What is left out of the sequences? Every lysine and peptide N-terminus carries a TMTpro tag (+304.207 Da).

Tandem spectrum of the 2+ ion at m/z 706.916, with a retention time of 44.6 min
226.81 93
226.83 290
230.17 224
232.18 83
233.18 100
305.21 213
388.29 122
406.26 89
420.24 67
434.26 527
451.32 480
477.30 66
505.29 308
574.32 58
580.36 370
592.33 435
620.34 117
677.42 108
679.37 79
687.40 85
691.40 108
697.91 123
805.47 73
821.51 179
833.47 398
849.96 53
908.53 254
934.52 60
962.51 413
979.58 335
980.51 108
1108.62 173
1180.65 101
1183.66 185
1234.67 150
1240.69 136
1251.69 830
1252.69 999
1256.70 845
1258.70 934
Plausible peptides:
  EASLQEK: 0.98
Molecular formula: C49[13C]14H107N11[15N]4O20; Calculated monoisotopic mass: 1411.8168 Da; Backbone bonds with an ion: 5 of 6; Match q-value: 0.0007; Precursor neutral mass: 1411.817 Da
Peak labels:
226.81 93 ?
226.83 290 ?
230.17 224 ?
232.18 83 ?
233.18 100 ?
305.21 213 tag ion
388.29 122 ?
406.26 89 a(1)+
420.24 67 ?
434.26 527 b(1)+
451.32 480 y(1)+
477.30 66 a(2)+
505.29 308 b(2)+
574.32 58 b(3)-H2O+
580.36 370 y(2)+
592.33 435 b(3)+
620.34 117 ?
677.42 108 ?
679.37 79 ?
687.40 85 b(4)-H2O+
691.40 108 y(3)-NH3+
697.91 123 parent-H2O++
805.47 73 a(5)+
821.51 179 y(4)+
833.47 398 b(5)+
849.96 53 ?
908.53 254 y(5)+
934.52 60 a(6)+
962.51 413 b(6)+
979.58 335 y(6)+
980.51 108 ?
1108.62 173 ?
1180.65 101 ?
1183.66 185 ?
1234.67 150 ?
1240.69 136 ?
1251.69 830 ?
1252.69 999 ?
1256.70 845 ?
1258.70 934 ?

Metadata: Sampled organism(s): Bdellovibrio bacteriovorus HD100. Recorded for this sample: strain: HD100 and K-12 MG1655; material: cell pellet; genotype: wild type; medium: Ca/HEPES buffer. Digestion enzyme: trypsin. The measurements were made on Orbitrap Fusion Lumos.